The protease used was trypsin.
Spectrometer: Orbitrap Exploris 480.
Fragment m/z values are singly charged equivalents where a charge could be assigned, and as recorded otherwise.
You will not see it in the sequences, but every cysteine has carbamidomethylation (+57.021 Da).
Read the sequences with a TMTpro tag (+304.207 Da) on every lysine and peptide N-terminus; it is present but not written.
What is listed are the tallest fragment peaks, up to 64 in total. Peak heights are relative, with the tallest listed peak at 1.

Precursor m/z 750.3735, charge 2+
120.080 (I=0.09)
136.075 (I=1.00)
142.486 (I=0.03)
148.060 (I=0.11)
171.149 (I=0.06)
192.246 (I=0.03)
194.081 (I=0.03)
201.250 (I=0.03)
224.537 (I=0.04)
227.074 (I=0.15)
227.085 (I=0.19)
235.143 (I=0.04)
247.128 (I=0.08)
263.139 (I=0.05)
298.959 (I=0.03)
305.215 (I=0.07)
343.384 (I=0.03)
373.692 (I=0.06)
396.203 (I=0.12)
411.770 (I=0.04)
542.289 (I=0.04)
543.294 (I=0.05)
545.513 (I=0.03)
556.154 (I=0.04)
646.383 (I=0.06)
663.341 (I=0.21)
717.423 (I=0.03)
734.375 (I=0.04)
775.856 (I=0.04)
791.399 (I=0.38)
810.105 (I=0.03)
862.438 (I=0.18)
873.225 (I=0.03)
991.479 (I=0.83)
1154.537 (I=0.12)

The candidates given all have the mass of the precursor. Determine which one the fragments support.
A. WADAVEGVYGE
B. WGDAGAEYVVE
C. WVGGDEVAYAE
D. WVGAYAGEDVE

The peptide is WGDAGAEYVVE (B).

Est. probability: 0.99
Assigned peaks: 136.075 is Y immonium, 148.060 is y1, 235.143 is int(YV-CO), 247.128 is y2, 263.139 is int(YV), 305.215 is intact tag, 663.341 is b3, 734.375 is b4, 791.399 is b5, 862.438 is b6, 991.479 is b7, 1154.537 is b8